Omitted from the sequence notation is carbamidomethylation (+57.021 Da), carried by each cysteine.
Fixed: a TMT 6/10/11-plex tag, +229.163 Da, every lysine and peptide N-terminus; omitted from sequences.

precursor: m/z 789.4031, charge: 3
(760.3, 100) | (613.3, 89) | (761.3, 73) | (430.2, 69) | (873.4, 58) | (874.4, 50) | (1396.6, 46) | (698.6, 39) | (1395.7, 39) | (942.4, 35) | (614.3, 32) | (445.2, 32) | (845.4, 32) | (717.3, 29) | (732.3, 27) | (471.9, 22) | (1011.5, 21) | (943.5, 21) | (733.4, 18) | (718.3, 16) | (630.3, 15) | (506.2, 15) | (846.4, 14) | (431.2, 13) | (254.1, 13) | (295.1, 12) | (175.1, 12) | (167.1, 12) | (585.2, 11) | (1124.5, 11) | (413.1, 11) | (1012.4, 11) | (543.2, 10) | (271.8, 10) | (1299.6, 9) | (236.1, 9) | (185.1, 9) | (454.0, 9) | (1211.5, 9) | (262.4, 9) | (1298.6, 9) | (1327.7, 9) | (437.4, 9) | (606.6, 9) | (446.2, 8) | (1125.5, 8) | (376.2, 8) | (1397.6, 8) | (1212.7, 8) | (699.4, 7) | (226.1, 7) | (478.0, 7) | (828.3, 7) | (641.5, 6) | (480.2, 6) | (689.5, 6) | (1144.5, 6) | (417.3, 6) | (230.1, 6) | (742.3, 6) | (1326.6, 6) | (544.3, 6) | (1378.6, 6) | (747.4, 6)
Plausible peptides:
#1 GGTPAFLPSSLS[+79.9663]PQSSLPASR, probability 0.95
PTMs: phosphorylation on S12
Elemental formula: C98[13C]4H166N26[15N]O35P
Error: -0.3 ppm
Share of listed intensity explained: 75%
From protein: PDZ and LIM domain protein 2 (PDLIM2, Q96JY6)
Residues: 255-275
Protein's organism: Homo sapiens
Peak assignments: b6 = 760.3, b5 = 613.3, y4 = 430.2, b7 = 873.4, y13 = 1396.6, y13++ or y14-H3PO4++ = 698.6, y14-H3PO4 = 1395.7, y9 = 942.4, b5 13C = 614.3, b3 = 445.2, y8 = 845.4, y7 = 717.3, a6 = 732.3, y9++ = 471.9, y10-H3PO4 = 1011.5, y9 13C = 943.5, y7 13C = 718.3, y6 = 630.3, y10-H3PO4++ = 506.2, y8 13C = 846.4, y4 13C = 431.2, y1 = 175.1, y3++ = 167.1, y11-H3PO4 = 1124.5, y4-NH3 = 413.1, y10-H3PO4 13C = 1012.4, y5 = 543.2, b4++ = 271.8, y12-H3PO4 = 1211.5, y13-H3PO4 = 1298.6, b7++ = 437.4, b3 13C = 446.2, y11-H3PO4 13C = 1125.5, y13 13C = 1397.6, y12-H3PO4 13C = 1212.7, b10 = 1144.5, a3 = 417.3, b6-H2O = 742.3, b12-H3PO4 = 1326.6, y13-H2O = 1378.6, y14++ = 747.4

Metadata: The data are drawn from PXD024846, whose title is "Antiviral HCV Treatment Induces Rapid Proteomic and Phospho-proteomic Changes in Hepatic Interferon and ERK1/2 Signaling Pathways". The sample was sourced from Homo sapiens. Conditions of this sample: material: liver biopsy; clinical group: chronic hepatitis C virus infection; treatment: before and after direct-acting antiviral therapy mixed in TMT plex. Source instrument: Orbitrap Fusion. Fragment m/z values are accurate only to about 0.5.